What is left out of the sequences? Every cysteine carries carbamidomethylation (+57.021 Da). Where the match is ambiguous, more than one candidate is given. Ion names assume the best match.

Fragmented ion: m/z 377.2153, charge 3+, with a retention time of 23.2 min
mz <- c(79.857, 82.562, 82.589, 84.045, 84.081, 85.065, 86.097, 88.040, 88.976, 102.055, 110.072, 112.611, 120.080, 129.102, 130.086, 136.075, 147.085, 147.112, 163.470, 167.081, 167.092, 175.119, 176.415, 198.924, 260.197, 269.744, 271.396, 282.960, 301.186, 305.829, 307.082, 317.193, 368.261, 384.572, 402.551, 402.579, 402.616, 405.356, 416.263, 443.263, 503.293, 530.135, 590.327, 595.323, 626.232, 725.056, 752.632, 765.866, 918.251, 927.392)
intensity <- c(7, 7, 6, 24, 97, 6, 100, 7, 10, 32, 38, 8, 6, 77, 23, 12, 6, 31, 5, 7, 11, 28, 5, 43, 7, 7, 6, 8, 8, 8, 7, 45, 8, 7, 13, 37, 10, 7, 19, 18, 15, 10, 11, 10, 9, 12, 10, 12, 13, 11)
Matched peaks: 84.08 (imm K-NH3); 86.10 (imm L/I); 175.12 (y1); 317.19 (y3); 416.26 (y4); 443.26 (b4); 503.29 (y5); 590.33 (y6)
Candidates: {"KSNLPSSVAAR": 0.99}
Chemical formula: C47H84N16O16 | Monoisotopic mass: 1128.6251 Da | Mass error: -0.9 ppm | Matched intensity: 36% | Bonds covered: 6 of 10 | Neutral mass: 1128.624 Da | Stretches of unproven order: K1-L4

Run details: Sample from Schistosoma mansoni. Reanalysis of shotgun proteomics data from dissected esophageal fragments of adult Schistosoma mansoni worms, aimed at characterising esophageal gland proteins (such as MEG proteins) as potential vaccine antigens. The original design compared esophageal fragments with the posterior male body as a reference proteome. Sample conditions: material: esophageal fragment of adult worm; time: adult, 45 days after mouse infection. Enzyme used for proteolysis: trypsin. Instrument used: Q Exactive HF.